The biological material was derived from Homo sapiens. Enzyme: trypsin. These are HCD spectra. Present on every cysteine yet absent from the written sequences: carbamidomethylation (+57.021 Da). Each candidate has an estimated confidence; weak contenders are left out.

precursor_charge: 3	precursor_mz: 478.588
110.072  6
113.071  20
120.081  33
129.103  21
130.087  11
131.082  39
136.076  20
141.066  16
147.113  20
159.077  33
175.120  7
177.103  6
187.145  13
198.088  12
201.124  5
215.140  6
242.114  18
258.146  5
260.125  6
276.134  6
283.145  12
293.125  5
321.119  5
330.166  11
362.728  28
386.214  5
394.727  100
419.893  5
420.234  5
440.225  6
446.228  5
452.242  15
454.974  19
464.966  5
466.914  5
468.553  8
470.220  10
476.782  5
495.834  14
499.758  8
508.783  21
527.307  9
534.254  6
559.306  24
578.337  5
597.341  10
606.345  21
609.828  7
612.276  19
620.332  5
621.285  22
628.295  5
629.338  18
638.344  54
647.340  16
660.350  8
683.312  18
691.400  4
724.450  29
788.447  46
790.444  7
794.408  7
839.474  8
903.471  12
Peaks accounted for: 147.113 is y1+ +K, 691.400 is y5+, 788.447 is y6+ +P, 394.727 is y6++, 903.471 is y7+ +D, 452.242 is y7++, 508.783 is y8++ +L, 559.306 is y9++ +T, 609.828 is y10++ +T, 638.344 is y11++ +G, 159.077 is b2+ +GT, 129.103 is y1-H2O+, 130.087 is y1-NH3+, 258.146 is y2-NH3+, 724.450 is y6-CH4SO+, 362.728 is y6-CH4SO++, 386.214 is y6-NH3++, 839.474 is y7-CH4SO+, 476.782 is y8-CH4SO++, 527.307 is y9-CH4SO++, 606.345 is y11-CH4SO++, 629.338 is y11-H2O++, 141.066 is b2-H2O+, 198.088 is b3-H2O+, 628.295 is b7-H2O+, 131.082 is a2+, 187.145 is int TL-CO, 215.140 is int TL, 242.114 is int TGT-H2O, 260.125 is int TGT, 330.166 is int TLD
ID: GTGTTLDPM[+15.9949]RLQK
How sure: 99%
Formula: C59H104N18O21S; Calculated monoisotopic mass: 1432.7344 Da; Bond coverage: 8 of 12; Protein: ATPase SWSAP1 (SWSAP1, Q6NVH7); Protein positions: 51-63